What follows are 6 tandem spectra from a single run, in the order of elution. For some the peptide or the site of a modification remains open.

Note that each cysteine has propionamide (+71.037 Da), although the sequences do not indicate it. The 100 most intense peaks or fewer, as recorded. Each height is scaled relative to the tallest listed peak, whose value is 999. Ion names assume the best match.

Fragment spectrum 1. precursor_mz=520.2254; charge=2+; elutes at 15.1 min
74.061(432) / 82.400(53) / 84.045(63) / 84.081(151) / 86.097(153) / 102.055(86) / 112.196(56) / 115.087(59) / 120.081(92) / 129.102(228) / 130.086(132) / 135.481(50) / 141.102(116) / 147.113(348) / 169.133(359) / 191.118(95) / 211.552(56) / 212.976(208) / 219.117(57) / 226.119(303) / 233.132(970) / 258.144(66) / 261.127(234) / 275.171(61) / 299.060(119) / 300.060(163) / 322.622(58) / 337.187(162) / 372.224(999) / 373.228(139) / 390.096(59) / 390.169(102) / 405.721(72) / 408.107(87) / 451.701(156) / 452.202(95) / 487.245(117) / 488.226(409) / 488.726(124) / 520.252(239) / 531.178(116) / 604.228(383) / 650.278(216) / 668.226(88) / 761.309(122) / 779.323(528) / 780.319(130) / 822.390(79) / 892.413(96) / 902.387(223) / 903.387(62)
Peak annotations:
m/z 147.113: y1+ +K
m/z 275.171: y2+ +Q
m/z 372.224: y3+ +P
m/z 650.278: y5+ +M(diox)D
m/z 779.323: y6+ +E
m/z 892.413: y7+ +L
m/z 261.127: b2+ +M(ox)L
m/z 390.169: b3+ +E
m/z 668.226: b5+ +M(diox)D
m/z 129.102: y1-H2O+
m/z 130.086: y1-NH3+
m/z 258.144: y2-NH3+
m/z 761.309: y6-H2O+
m/z 604.228: b5-CH4SO+
m/z 233.132: a2+
m/z 488.226: p-CH4SO++
m/z 226.119: internal PQ
m/z 390.096: internal EM(diox)D-H2O
m/z 408.107: internal EM(diox)D
m/z 84.045: imm. E-H2O
m/z 84.081: imm. K-NH3
m/z 86.097: imm. L/I
m/z 102.055: imm. E
m/z 373.228: y3+ M+1
m/z 488.726: p-CH4SO++ M+1
Rank 1: M(ox)LEM(diox)DPQK
Confidence: 0.90
Chemical formula: C41H70N10O17S2 | Precursor mass error: +0.1 ppm | Explained intensity: 64%

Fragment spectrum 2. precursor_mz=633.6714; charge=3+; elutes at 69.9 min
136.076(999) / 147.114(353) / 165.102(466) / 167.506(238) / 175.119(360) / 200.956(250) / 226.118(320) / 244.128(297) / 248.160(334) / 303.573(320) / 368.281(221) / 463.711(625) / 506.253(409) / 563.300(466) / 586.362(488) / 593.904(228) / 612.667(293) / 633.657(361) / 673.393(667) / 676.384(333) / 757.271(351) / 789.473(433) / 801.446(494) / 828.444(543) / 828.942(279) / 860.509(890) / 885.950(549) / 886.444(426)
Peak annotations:
m/z 147.114: y1+ +K
m/z 248.160: y2+ +T
m/z 563.300: y5+ +SDL
m/z 676.384: y6+ +L
m/z 789.473: y7+ +L
m/z 860.509: y8+ +A
m/z 828.444: y16++
m/z 885.950: y17++ +N(deam)
m/z 244.128: b2+ +KN(deam)
m/z 463.711: b9++
m/z 226.118: b2-H2O+
m/z 828.942: y16++ M+1
m/z 886.444: y17++ M+1
Rank 1: KN(deam)GGLGHM(ox)NIALLSDLTK
Confidence: 0.95
Chemical formula: C81H139N23O27S | Precursor mass error: -0.4 ppm | Explained intensity: 49%

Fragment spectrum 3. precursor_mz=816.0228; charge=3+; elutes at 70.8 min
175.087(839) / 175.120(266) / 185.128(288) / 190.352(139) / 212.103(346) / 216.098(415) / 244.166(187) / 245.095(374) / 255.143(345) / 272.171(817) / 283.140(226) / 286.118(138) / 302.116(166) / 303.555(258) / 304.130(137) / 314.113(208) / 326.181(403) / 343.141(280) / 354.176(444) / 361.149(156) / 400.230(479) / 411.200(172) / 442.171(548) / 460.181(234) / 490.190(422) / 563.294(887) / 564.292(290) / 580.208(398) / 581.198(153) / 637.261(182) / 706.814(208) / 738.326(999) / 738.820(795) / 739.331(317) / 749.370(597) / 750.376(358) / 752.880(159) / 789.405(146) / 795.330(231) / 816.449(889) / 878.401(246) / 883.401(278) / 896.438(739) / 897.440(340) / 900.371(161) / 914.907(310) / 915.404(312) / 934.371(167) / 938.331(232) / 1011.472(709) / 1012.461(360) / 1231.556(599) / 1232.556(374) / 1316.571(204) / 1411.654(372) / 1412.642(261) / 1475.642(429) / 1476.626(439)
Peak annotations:
m/z 175.120: y1+ +R
m/z 272.171: y2+ +P
m/z 400.230: y3+ +Q
m/z 563.294: y4+ +Y
m/z 749.370: y5+ +W
m/z 896.438: y6+ +F
m/z 1011.472: y7+ +D
m/z 1231.556: y9+ +GY
m/z 1475.642: y11+ +PM(ox)
m/z 738.326: y11++
m/z 914.907: y16++
m/z 361.149: b3+ +GTW(ox)
m/z 490.190: b4+ +E
m/z 900.371: b9+
m/z 255.143: y2-NH3+
m/z 343.141: b3-H2O+
m/z 212.103: internal PGG
m/z 245.095: internal PM(ox)
m/z 283.140: internal QPG
m/z 286.118: internal TW(ox)-H2O
m/z 302.116: internal PM(ox)G
m/z 304.130: internal TW(ox)
m/z 354.176: internal PGGAA
m/z 442.171: internal W(ox)EQ-H2O
m/z 460.181: internal W(ox)EQ
m/z 580.208: internal PM(ox)GYD
m/z 564.292: y4+ M+1
m/z 750.376: y5+ M+1
m/z 897.440: y6+ M+1
m/z 915.404: y16++ M+1
m/z 1232.556: y9+ M+1
Rank 1: GTW(ox)EQPGGAAPM(ox)GYDFWYQPR
Confidence: 0.70

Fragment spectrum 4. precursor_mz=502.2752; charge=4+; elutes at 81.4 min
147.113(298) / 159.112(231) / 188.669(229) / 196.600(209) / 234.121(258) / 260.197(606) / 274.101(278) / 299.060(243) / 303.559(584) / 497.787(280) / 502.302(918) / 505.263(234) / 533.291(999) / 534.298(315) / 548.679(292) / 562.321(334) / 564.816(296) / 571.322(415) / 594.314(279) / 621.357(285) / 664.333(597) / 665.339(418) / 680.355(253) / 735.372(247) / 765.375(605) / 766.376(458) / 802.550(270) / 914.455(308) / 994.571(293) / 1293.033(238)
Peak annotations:
m/z 147.113: y1+ +K
m/z 260.197: y2+ +L
m/z 533.291: y5+ +SGE
m/z 664.333: y6+ +M
m/z 765.375: y7+ +T
m/z 994.571: b9+
m/z 497.787: b9++
m/z 571.322: b10++ +F
m/z 562.321: b10-H2O++
m/z 274.101: internal SGE
m/z 534.298: y5+ M+1
m/z 665.339: y6+ M+1
m/z 766.376: y7+ M+1
Rank 1: IKNVHSTLTFVTMSGELK as its M+1 isotope
Confidence: 0.90
Chemical formula: C89H149N23O27S | Explained intensity: 52%

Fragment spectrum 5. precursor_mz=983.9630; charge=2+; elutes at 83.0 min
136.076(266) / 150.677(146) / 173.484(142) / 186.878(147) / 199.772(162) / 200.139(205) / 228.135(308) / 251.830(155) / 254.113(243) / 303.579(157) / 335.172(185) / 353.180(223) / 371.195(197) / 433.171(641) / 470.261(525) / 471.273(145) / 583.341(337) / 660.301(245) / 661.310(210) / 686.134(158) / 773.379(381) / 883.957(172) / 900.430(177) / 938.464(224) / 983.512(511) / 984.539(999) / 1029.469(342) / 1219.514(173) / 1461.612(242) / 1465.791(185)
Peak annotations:
m/z 938.464: y8+
m/z 371.195: b4+
m/z 470.261: b5+ +V
m/z 583.341: b6+ +I
m/z 900.430: b9+ +SDD
m/z 1029.469: b10+ +E
m/z 1461.612: b14+
m/z 254.113: b3-H2O+
m/z 353.180: b4-H2O+
m/z 200.139: internal LN-CO
m/z 228.135: internal LN
m/z 433.171: internal PGYD
m/z 660.301: internal PGYDLN
m/z 136.076: imm. Y
m/z 661.310: internal PGYDLN M+1
Rank 1: SPSVVISDDEPGYDLNLF
Confidence: 0.90
Chemical formula: C88H131N19O32 | Precursor mass error: -4.7 ppm | Explained intensity: 53%

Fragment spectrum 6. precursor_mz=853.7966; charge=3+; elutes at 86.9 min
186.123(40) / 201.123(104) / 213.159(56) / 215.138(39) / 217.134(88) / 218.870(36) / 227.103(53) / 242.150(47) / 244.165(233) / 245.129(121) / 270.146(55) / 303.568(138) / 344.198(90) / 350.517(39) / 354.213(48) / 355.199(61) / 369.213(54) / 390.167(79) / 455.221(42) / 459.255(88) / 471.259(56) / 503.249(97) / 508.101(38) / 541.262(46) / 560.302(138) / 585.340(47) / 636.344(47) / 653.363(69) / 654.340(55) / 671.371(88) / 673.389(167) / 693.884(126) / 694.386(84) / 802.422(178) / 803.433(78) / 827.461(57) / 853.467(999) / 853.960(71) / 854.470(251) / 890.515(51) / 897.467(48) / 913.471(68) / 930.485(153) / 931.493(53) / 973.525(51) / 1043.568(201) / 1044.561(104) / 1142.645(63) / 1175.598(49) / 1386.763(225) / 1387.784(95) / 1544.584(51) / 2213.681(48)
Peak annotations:
m/z 244.165: y2+ +PK
m/z 459.255: y4+ +SQ
m/z 560.302: y5+ +T
m/z 673.389: y6+ +I
m/z 802.422: y7+ +E
m/z 930.485: y8+ +Q
m/z 1043.568: y9+ +L
m/z 1142.645: y10+ +V
m/z 1386.763: y12+ +PF
m/z 693.884: y12++
m/z 201.123: b2+ +SI
m/z 671.371: b7+
m/z 897.467: b9+ +PE
m/z 354.213: y3-H2O+
m/z 355.199: y3-NH3+
m/z 913.471: y8-NH3+
m/z 270.146: b3-H2O+
m/z 369.213: b4-H2O+
m/z 541.262: b6-NH3+
m/z 653.363: b7-H2O+
m/z 654.340: b7-NH3+
m/z 213.159: internal VL
m/z 215.138: internal IT
m/z 217.134: internal PF-CO
m/z 227.103: internal PE
m/z 242.150: internal LQ
m/z 245.129: internal PF
m/z 344.198: internal PFV
m/z 390.167: internal PEY
m/z 503.249: internal LPEY
m/z 585.340: internal PFVLQ
m/z 694.386: y12++ M+1
m/z 803.433: y7+ M+1
m/z 931.493: y8+ M+1
Rank 1: SISVGNLPEYLPFVLQEITSQPK
Confidence: 0.99
Chemical formula: C118H187N27O36 | Precursor mass error: +1.9 ppm | Explained intensity: 59%

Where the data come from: Taxonomy: Bos taurus. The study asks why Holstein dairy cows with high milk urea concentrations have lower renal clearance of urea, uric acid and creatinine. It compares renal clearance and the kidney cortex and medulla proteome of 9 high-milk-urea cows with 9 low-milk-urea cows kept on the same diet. Sample conditions: strain: German Holstein; material: kidney cortex and medulla; medium: total mixed ration, 15% crude protein. Proteins were proteolysed with trypsin. Instrument: Q Exactive HF.